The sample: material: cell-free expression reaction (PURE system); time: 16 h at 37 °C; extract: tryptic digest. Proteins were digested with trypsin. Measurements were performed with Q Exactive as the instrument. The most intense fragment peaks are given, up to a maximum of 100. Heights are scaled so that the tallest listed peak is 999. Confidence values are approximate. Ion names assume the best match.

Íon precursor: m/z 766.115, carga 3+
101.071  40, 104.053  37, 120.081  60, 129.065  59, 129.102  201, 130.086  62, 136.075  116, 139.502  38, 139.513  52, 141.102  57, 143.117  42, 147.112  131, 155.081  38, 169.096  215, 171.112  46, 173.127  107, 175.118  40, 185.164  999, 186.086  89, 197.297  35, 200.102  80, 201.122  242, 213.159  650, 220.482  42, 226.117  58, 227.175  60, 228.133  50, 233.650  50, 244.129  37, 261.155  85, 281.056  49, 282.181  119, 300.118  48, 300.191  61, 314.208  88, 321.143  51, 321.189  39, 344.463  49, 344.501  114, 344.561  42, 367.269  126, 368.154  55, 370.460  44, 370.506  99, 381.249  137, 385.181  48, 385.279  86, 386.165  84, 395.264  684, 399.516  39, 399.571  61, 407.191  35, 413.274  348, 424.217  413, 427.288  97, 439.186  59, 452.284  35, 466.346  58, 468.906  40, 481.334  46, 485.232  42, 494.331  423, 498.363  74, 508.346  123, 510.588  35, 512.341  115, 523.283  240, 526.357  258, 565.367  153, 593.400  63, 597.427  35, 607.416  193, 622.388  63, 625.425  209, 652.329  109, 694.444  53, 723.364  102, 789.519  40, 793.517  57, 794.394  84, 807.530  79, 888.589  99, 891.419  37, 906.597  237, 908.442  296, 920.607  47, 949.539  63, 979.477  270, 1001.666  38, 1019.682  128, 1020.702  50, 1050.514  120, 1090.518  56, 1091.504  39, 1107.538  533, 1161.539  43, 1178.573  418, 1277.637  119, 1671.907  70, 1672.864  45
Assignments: 147.112 y1, 261.155 y2, 424.217 y3, 523.283 y4, 652.329 y5, 723.364 y6, 794.394 y7, 908.442 y8, 979.477 y9, 1050.514 y10, 1107.538 y11, 1178.573 y12, 1277.637 y13, 1671.907 y17, 213.159 b2, 300.191 b3, 413.274 b4, 526.357 b5, 625.425 b6, 793.517 b8, 906.597 b9, 1019.682 b10, 129.102 y1-H2O, 130.086 y1-NH3, 244.129 y2-NH3, 407.191 y3-NH3, 891.419 y8-NH3, 1090.518 y11-NH3, 1161.539 y12-NH3, 282.181 b3-H2O, 395.264 b4-H2O, 508.346 b5-H2O, 607.416 b6-H2O, 888.589 b9-H2O, 1001.666 b10-H2O, 185.164 a2, 385.279 a4, 498.363 a5, 597.427 a6, 101.071 int(AG-CO), 129.065 int(AG), 141.102 int(PA-CO), 143.117 int(VA-CO), 169.096 int(PA), 171.112 int(VA), 173.127 int(LS-CO), 186.086 int(AN), 200.102 int(AGA), 201.122 int(LS), 227.175 int(LL), 228.133 int(VAG), 314.208 int(LSL), 381.249 int(LVPA), 386.165 int(NAAE), 427.288 int(LSLL), 494.331 int(PALLV), 565.367 int(PALLVA), 136.075 Y immonium
Match: VLSLLVPALLVAGAANAAEVYNK
Probability: 0.99
Other candidates: -
Modified residues: none
Monoisotopic mass: 2295.3202 Da
Explained intensity: 81%
Cleavages seen: 20 of 22
Order not fixed by the main ion series: V1-L2, P7-A8